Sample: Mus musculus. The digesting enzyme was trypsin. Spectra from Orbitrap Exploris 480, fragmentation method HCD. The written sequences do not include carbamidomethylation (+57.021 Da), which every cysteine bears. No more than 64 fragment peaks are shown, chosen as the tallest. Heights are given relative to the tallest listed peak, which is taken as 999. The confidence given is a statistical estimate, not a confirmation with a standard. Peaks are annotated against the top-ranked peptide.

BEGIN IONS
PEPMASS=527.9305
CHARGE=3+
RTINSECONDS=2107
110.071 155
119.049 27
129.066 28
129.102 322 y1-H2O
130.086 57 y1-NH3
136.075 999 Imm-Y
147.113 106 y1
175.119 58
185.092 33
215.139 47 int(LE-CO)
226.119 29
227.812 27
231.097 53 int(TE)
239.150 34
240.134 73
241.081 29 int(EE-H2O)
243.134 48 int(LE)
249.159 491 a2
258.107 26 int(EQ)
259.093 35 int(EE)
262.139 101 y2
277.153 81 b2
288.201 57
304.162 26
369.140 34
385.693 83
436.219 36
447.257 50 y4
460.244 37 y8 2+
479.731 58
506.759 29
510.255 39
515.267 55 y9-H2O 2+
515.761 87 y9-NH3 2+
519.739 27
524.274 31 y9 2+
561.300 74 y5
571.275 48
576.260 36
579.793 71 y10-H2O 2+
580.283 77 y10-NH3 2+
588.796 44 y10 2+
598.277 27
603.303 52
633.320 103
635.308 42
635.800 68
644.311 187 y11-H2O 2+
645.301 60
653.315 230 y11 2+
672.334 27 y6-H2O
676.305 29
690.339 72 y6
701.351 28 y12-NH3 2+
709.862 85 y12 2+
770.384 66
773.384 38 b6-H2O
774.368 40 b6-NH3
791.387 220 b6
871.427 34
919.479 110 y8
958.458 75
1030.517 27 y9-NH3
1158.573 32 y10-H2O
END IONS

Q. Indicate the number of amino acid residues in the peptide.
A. Length: 13 residues.

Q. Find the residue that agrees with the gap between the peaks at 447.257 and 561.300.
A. Between the peaks lies a gap of 114.043, matching asparagine (N), for which the residue mass is 114.043.

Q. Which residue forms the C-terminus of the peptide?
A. K, that is, lysine.

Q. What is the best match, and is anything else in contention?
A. YLEEQKTENGKDK
Estimated probability: 99%